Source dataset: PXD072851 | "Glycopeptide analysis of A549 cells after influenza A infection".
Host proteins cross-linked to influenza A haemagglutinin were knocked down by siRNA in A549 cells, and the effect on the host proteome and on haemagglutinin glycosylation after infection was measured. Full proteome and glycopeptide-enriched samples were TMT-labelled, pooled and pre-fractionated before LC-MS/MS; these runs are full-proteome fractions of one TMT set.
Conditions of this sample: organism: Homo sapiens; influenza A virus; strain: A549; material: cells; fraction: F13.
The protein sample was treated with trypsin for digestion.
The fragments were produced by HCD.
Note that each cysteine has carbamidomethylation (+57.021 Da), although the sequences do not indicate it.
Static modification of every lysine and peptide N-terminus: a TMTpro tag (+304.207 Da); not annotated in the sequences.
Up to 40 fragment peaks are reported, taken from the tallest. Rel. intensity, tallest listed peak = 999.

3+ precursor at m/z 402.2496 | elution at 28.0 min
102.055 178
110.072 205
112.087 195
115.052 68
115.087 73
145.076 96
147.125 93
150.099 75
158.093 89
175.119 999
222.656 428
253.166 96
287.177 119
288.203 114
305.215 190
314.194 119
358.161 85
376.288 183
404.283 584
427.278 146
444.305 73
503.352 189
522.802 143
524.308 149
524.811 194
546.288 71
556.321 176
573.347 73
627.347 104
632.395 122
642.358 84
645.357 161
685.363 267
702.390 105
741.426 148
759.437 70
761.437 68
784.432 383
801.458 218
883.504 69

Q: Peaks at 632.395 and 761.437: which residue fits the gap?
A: Observed difference: 129.042. Matching residue: glutamate (E). Residue mass: 129.043.

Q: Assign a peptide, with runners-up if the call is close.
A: VVEEIRR
How sure: almost certain, 99%

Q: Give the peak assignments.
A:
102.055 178 imm. E
110.072 205 ?
112.087 195 imm. R-NH3
115.052 68 ?
115.087 73 ?
145.076 96 ?
147.125 93 ?
150.099 75 ?
158.093 89 y_1-NH3
175.119 999 y_1
222.656 428 y_3 2+
253.166 96 ?
287.177 119 y_4 2+
288.203 114 ?
305.215 190 intact tag
314.194 119 y_2-NH3
358.161 85 internal-VEE
376.288 183 a_1
404.283 584 b_1
427.278 146 y_3-NH3
444.305 73 y_3
503.352 189 b_2
522.802 143 ?
524.308 149 ?
524.811 194 ?
546.288 71 ?
556.321 176 y_4-NH3
573.347 73 y_4
627.347 104 ?
632.395 122 b_3
642.358 84 ?
645.357 161 ?
685.363 267 y_5-NH3
702.390 105 y_5
741.426 148 ?
759.437 70 ?
761.437 68 b_4
784.432 383 y_6-NH3
801.458 218 y_6
883.504 69 ?

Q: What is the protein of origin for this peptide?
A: Peroxisomal multifunctional enzyme type 2 (HSD17B4, P51659, Homo sapiens), residues 58 to 64.